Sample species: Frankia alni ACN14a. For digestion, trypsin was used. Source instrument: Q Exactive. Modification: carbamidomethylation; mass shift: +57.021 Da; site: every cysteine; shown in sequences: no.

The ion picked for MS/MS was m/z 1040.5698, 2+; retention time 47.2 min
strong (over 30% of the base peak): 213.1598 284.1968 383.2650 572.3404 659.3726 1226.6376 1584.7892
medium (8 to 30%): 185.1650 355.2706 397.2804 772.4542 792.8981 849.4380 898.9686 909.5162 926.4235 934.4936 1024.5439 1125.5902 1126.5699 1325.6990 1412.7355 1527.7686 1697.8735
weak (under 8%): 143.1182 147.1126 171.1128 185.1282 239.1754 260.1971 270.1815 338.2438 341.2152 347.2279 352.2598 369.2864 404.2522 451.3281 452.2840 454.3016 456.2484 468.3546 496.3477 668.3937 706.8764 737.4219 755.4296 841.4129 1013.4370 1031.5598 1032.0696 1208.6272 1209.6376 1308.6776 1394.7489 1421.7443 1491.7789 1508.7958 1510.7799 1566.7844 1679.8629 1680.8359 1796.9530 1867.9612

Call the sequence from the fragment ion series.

The precursor m/z of 1040.5698 at charge 2+ translates to a neutral mass of 2079.125 Da.

y-ion ladder, read starting at the C-terminus, from H2O plus a proton (19.018):
y1 147.1126: +128.0948 = K
y2 260.1971: +113.0845 = L/I
y3 347.2279: +87.0308 = S
y4 404.2522: +57.0243 = G
y6 572.3404: +168.0882 = tentatively A + P, order unknown
y7 659.3726: +87.0322 = S
y8 772.4542: +113.0816 = L/I
y9 909.5162: +137.0620 = H
y10 1024.5439: +115.0277 = D
y11 1125.5902: +101.0463 = T
y12 1226.6376: +101.0474 = T
y13 1325.6990: +99.0614 = V
y14 1412.7355: +87.0365 = S
y15 1527.7686: +115.0331 = D
y16 1584.7892: +57.0206 = G
y17 1697.8735: +113.0843 = L/I
y18 1796.9530: +99.0795 = V
From the last y ion to the intact peptide (MH+): 283.18 = a gap, not read here

b ladder, read from the N-terminal end, beginning with a proton (1.007):
b2 213.1598: +212.1525 = tentatively L/I + V, order unknown
b3 284.1968: +71.0370 = A
b4 383.2650: +99.0682 = V
b5 496.3477: +113.0827 = L/I
b7 668.3937: +172.0460 = tentatively D + G, order unknown
b8 755.4296: +87.0359 = S
b(n) 1308.6776: +553.2480 = a gap, not read here
b(n) 1508.7958: +200.1182 = tentatively L/I + S, or T + V, order unknown

Putting the steps together: [212.1525]AVLGDSVTTDHLS[168.0882]GSLK. This is not a full sequence. L stands for leucine or isoleucine, which have the same mass.

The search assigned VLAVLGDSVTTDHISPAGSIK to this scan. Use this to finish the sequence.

212.1525 = VL (calculated 212.152)
168.0882 = PA (calculated 168.090)
Calculated mass 2079.121 Da; observed 2079.125 Da.

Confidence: 0.99
Peak annotations: 143.1182 (int AV-CO) | 147.1126 (y1) | 171.1128 (int AV) | 185.1282 (int LA) | 185.1650 (a2) | 213.1598 (b2) | 260.1971 (y2) | 270.1815 (int VLG) | 284.1968 (b3) | 347.2279 (y3) | 355.2706 (a4) | 383.2650 (b4) | 397.2804 (int LAVL) | 404.2522 (y4) | 468.3546 (a5) | 496.3477 (b5) | 572.3404 (y6) | 659.3726 (y7) | 668.3937 (b7) | 706.8764 (y14²⁺) | 737.4219 (b8-H2O) | 755.4296 (b8) | 772.4542 (y8) | 792.8981 (y16²⁺) | 849.4380 (y17²⁺) | 898.9686 (y18²⁺) | 909.5162 (y9) | 934.4936 (y19²⁺) | 1024.5439 (y10) | 1031.5598 (parent-H2O²⁺) | 1032.0696 (parent-H2O²⁺ M+1) | 1125.5902 (y11) | 1208.6272 (y12-H2O) | 1209.6376 (y12-H2O M+1) | 1226.6376 (y12) | 1308.6776 (b13) | 1325.6990 (y13) | 1412.7355 (y14) | 1508.7958 (b15) | 1527.7686 (y15) | 1566.7844 (y16-H2O) | 1584.7892 (y16) | 1679.8629 (y17-H2O) | 1680.8359 (y17-NH3) | 1697.8735 (y17) | 1796.9530 (y18) | 1867.9612 (y19)